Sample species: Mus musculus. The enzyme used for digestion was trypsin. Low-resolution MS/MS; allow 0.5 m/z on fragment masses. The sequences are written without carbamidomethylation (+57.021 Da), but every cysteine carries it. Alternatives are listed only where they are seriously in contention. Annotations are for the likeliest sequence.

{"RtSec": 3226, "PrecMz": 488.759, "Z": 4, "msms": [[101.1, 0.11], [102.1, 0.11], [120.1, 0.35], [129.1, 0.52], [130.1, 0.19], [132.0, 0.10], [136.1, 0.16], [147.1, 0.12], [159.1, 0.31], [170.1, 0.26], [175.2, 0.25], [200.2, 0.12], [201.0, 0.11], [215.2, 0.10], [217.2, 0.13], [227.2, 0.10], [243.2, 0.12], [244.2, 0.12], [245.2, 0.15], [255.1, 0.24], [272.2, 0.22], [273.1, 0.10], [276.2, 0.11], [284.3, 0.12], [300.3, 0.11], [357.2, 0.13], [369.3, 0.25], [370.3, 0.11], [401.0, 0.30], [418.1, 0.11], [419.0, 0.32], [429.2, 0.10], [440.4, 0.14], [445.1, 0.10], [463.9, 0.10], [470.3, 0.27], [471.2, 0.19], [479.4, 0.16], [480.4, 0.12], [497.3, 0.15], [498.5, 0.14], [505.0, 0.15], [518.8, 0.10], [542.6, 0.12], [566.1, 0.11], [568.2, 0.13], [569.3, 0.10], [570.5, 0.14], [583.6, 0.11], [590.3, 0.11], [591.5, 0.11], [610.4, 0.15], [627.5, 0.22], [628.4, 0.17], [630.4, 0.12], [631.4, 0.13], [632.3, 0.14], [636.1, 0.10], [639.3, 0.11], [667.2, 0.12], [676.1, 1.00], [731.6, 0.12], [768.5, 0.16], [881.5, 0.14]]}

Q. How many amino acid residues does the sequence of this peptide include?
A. 17 amino acid residues.

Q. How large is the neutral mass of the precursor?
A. 1951.007 Da = 4 × (m/z − 1.00728).

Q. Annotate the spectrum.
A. 175.2 = y1 +R | 369.3 = y3 +GH | 497.3 = y4 +Q | 568.2 = y5 +A | 639.3 = y6 +A | 768.5 = y7 +E | 881.5 = y8 +L | 627.5 = y11^2 +PFK | 419.0 = y11^3 | 676.1 = y12^2 +P | 300.3 = b2 +WL | 272.2 = a2 | 120.1 = imm F | 159.1 = imm W

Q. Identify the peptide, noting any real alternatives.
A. WLSSQPPFKLEAAQGHR
Reliability: secure

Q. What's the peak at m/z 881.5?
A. The signal at m/z 881.5 is annotated y8: the last 8 residues (LEAAQGHR), charge 1+.

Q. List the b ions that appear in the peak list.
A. b2.